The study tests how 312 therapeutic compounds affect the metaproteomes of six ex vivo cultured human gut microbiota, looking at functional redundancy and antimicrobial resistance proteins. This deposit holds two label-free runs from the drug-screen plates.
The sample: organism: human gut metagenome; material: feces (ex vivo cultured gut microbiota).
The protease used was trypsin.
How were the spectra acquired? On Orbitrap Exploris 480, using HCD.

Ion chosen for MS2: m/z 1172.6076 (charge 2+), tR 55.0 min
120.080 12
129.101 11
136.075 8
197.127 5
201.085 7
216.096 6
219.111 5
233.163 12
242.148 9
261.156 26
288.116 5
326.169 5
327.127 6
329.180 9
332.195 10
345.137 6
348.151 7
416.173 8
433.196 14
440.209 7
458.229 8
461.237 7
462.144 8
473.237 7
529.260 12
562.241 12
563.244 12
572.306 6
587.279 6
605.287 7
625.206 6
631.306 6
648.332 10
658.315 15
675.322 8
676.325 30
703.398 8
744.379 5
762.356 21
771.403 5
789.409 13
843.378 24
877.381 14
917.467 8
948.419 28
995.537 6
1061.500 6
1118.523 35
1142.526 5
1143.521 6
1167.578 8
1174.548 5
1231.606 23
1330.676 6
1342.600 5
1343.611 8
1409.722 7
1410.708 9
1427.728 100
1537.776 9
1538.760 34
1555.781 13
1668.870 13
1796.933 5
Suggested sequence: LFAESGAIQPVLGIADSLEGDNK, 99%
Theoretical neutral mass: 2343.1958 Da; Bond coverage: 18 of 22; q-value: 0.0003; Observed mass: 2343.201 Da
Explained peaks:
1427.728	y14
1118.523	y11
1538.760	y15-NH3
676.325	b7
948.419	y9
261.156	b2
1231.606	y12
762.356	y7
658.315	b7-H2O
433.196	y4
877.381	y8
789.409	b8
1668.870	y16
1555.781	y15
233.163	a2
120.080	F immonium
562.241	y5
129.101	y1-H2O
648.332	a7
332.195	b3
1410.708	y14-NH3
242.148	int IQ
1537.776	y15-H2O
329.180	int SGAI
416.173	y4-NH3
917.467	b9
675.322	y6
1409.722	y14-H2O
348.151	int FAE
461.237	b4
605.287	b6
201.085	int AE
1061.500	y10
216.096	int SGA
587.279	b6-H2O
345.137	int AESG
1330.676	y13
288.116	int AES
771.403	b8-H2O
219.111	int FA
1796.933	y18
197.127	int PV